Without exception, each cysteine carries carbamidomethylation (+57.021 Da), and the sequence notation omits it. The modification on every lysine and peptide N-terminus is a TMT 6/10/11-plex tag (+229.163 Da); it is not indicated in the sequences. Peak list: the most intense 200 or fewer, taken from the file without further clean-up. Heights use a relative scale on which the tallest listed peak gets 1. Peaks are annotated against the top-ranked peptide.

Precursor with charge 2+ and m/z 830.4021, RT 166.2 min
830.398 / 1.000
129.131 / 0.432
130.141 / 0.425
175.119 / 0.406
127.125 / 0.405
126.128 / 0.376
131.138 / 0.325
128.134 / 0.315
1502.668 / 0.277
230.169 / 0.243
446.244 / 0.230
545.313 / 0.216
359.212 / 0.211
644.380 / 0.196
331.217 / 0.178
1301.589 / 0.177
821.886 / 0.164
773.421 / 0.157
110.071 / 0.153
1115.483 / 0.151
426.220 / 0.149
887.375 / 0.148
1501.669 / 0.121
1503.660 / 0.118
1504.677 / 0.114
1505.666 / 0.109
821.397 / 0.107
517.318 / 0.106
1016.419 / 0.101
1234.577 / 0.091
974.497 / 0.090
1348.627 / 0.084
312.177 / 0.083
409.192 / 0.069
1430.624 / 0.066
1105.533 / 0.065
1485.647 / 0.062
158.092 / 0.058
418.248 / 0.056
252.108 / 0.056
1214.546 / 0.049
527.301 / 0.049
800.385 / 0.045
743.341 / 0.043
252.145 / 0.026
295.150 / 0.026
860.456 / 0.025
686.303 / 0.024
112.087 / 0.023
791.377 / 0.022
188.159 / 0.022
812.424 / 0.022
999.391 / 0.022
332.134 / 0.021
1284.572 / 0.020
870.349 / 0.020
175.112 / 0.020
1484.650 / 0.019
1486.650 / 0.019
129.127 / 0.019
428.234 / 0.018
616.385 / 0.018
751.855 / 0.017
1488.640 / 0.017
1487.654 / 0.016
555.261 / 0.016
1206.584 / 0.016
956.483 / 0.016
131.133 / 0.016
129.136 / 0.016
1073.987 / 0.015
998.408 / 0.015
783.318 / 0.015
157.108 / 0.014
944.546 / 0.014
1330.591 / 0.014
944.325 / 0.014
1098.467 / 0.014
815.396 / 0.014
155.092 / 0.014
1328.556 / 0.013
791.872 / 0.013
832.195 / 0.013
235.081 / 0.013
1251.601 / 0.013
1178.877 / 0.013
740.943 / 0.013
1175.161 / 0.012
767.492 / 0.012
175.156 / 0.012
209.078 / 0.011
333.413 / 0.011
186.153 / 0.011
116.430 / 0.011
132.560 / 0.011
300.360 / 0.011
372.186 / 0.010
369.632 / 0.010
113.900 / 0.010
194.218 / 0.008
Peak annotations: 175.12 = y_1 +R; 312.18 = y_2 +H; 426.22 = y_3 +N; 555.26 = y_4 +E; 686.30 = y_5 +M; 887.38 = y_7 +SN; 1016.42 = y_8 +E; 1115.48 = y_9 +V; 1214.55 = y_10 +V; 1301.59 = y_11 +S; 359.21 = b_1 +E; 446.24 = b_2 +S; 545.31 = b_3 +V; 644.38 = b_4 +V; 773.42 = b_5 +E; 860.46 = b_6 +S; 974.50 = b_7 +N; 1105.53 = b_8 +M; 1234.58 = b_9 +E; 1348.63 = b_10 +N; 743.34 = b_11²⁺ +H; 157.11 = y_1-H2O; 158.09 = y_1-NH3; 295.15 = y_2-NH3; 409.19 = y_3-NH3; 783.32 = y_6-NH3; 870.35 = y_7-NH3; 998.41 = y_8-H2O; 999.39 = y_8-NH3; 1098.47 = y_9-NH3; 1284.57 = y_11-NH3; 428.23 = b_2-H2O; 527.30 = b_3-H2O; 956.48 = b_7-H2O; 331.22 = a_1; 418.25 = a_2; 517.32 = a_3; 616.39 = a_4; 1206.58 = a_9; 821.40 = precursor-H2O²⁺; 821.89 = precursor-NH3²⁺; 830.40 = precursor²⁺; 252.11 = internal-NH; 110.07 = immonium H; 112.09 = immonium R-NH3; 230.17 = whole tag; 126.13 = reporter ion; 127.13 = reporter ion; 128.13 = reporter ion; 129.13 = reporter ion; 129.13 = reporter ion; 129.14 = reporter ion; 130.14 = reporter ion; 131.13 = reporter ion; 131.14 = reporter ion
Peptide call: ESVVESNMENHR (99%)
Molecular formula: C64[13C]4H111N20[15N]O25S
Share of listed intensity explained: 84%
Backbone bonds with an ion: 11 of 11
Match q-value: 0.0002
Order not fixed by the main ion series: none

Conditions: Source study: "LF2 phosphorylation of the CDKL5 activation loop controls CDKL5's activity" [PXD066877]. Derived from Chlamydomonas reinhardtii. The proteins had been digested by trypsin. Ions fragmented via HCD.